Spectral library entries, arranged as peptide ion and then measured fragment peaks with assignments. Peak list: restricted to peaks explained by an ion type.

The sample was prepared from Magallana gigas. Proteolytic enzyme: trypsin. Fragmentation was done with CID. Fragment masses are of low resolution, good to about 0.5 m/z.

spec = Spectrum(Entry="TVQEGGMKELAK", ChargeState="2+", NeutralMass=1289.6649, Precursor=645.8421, mz=np.array([329.3, 331.3, 458.3, 460.2, 537.2, 546.0, 588.5, 595.5, 636.7, 703.4, 719.5, 776.5, 833.5, 834.6, 944.5, 960.5, 961.3, 962.5, 963.5, 1072.5, 1073.5, 1074.5, 1090.6, 1091.6, 1144.5, 1145.6]), rel=np.array([3, 4, 4, 4, 100, 49, 6, 9, 33, 3, 3, 6, 21, 7, 6, 9, 2, 20, 5, 3, 16, 4, 11, 4, 14, 4]), ion=["b3", "y3", "b4", "y4", "b10++", "y10++", "y5", "y11++", "precursor-H2O++", "b7", "y6", "y7", "y8", "y8 isotope", "y9-H2O", "b9", "b9 isotope", "y9", "y9 isotope", "y10-H2O", "b10", "b10 isotope", "y10", "y10 isotope", "b11", "b11 isotope"])
Confidence: 0.99

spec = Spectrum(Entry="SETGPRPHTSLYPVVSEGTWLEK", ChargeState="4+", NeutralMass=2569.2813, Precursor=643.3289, mz=np.array([475.5, 508.4, 541.5, 570.7, 613.7, 628.3, 663.8, 676.3, 728.3, 733.5, 734.6, 762.2, 766.0, 809.2, 811.8, 846.1, 949.6, 950.6]), rel=np.array([25, 13, 32, 17, 14, 3, 11, 5, 9, 24, 11, 100, 12, 39, 59, 11, 9, 7]), ion=["b13+++ or y8++", "b14+++", "b15+++", "b16+++", "b17+++ or y11-H2O++", "b6", "b12++", "y5", "b20+++", "y6", "y6 isotope", "b14++", "b21+++", "b22+++", "b15++", "b16-H2O++ or y15-H2O++", "y8", "y8 isotope"])
Confidence: 0.99